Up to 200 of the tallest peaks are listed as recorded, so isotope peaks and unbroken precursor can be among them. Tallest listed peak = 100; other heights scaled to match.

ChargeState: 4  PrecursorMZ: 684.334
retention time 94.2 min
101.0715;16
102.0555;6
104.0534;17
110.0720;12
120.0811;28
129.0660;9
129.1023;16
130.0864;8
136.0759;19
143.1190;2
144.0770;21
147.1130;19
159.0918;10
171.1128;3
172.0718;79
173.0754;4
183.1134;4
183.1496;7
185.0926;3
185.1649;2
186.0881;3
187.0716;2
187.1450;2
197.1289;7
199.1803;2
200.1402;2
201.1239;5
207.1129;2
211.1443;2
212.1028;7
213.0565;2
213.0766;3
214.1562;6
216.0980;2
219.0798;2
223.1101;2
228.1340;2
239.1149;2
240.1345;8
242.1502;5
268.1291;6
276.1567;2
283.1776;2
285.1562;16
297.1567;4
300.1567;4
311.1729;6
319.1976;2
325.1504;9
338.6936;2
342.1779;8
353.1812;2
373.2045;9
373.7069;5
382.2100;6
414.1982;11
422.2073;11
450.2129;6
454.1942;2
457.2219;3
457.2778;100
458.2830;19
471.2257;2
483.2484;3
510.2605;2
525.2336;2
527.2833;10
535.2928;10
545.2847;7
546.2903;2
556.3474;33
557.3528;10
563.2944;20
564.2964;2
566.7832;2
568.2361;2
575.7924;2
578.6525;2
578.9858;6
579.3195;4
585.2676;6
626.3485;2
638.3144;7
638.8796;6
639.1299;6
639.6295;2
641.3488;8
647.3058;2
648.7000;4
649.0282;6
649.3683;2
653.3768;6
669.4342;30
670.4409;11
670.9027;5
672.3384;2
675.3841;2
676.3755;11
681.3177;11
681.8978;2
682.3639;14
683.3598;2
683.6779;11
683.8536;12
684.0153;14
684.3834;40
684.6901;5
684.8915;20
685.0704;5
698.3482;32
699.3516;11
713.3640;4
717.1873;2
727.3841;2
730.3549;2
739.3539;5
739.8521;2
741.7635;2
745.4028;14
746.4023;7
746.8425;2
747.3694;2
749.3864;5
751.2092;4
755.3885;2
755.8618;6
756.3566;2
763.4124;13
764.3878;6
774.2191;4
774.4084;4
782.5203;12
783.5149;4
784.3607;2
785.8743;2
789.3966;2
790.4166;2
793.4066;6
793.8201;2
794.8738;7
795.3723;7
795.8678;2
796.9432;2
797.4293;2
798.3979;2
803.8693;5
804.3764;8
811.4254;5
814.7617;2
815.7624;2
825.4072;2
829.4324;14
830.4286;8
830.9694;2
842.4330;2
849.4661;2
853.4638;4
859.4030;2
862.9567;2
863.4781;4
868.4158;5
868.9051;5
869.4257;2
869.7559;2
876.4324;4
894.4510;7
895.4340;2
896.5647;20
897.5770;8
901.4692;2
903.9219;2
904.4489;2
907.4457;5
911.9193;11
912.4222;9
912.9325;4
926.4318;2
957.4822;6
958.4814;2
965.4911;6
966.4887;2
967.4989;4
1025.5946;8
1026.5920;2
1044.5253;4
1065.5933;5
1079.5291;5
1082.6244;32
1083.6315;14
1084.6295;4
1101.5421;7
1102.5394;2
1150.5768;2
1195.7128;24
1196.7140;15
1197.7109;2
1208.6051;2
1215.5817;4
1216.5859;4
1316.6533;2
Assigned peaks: [(147.1130, "y1 +K"), (319.1976, "y3 +TA"), (422.2073, "y4 +C"), (535.2928, "y5 +I"), (682.3639, "y6 +F"), (829.4324, "y7 +F"), (957.4822, "y8 +Q"), (1044.5253, "y9 +S"), (1101.5421, "y10 +G"), (1215.5817, "y11 +N"), (239.1149, "b2 +HT"), (450.2129, "b5 +GPG"), (563.2944, "b6 +I"), (676.3755, "b7 +L"), (338.6936, "b7^2+"), (763.4124, "b8 +S"), (382.2100, "b8^2+"), (894.4510, "b9 +M"), (965.4911, "b10 +A"), (483.2484, "b10^2+"), (1079.5291, "b11 +N"), (1150.5768, "b12 +A"), (575.7924, "b12^2+"), (129.1023, "y1-H2O"), (130.0864, "y1-NH3"), (200.1402, "y2-H2O"), (201.1239, "y2-NH3"), (811.4254, "y7-H2O"), (755.8618, "y14-NH3^2+"), (784.3607, "y15-NH3^2+"), (545.2847, "b6-H2O"), (745.4028, "b8-H2O"), (373.2045, "b8-H2O^2+"), (876.4324, "b9-H2O"), (566.7832, "b12-H2O^2+"), (212.1028, "internal-GPG"), (101.0715, "immonium Q"), (104.0534, "immonium M"), (110.0720, "immonium H"), (120.0811, "immonium F"), (373.7069, "b8-H2O^2+ isotope"), (546.2903, "b6-H2O isotope"), (564.2964, "b6 isotope"), (746.4023, "b8-H2O isotope"), (756.3566, "y14-NH3^2+ isotope"), (830.4286, "y7 isotope"), (958.4814, "y8 isotope"), (966.4887, "b10 isotope"), (1102.5394, "y10 isotope"), (1216.5859, "y11 isotope")]
Ranking:
1. HTGPGILSMANAGPNTNGSQFFICTAK, 99%
Chemical formula: C118H184N34O37S2; Calculated monoisotopic mass: 2733.3003 Da; Share of listed intensity explained: 25%; Cleavages seen: 19 of 26; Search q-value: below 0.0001; Protein match: Peptidyl-prolyl cis-trans isomerase A (Ppia, P17742); Organism: Mus musculus; Residues whose order the peaks leave open: H1-T2, G3-G5, G13-T16, T25-A26

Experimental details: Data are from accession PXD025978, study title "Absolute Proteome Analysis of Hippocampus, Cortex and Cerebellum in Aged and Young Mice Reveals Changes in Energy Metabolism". organism=Mus musculus. The sample: strain: C57BL/10J; extract: SDS lysate, MED FASP LysC and trypsin digest. Protease for the digest: trypsin. The instrument was Q Exactive HF, and the fragmentation method was HCD.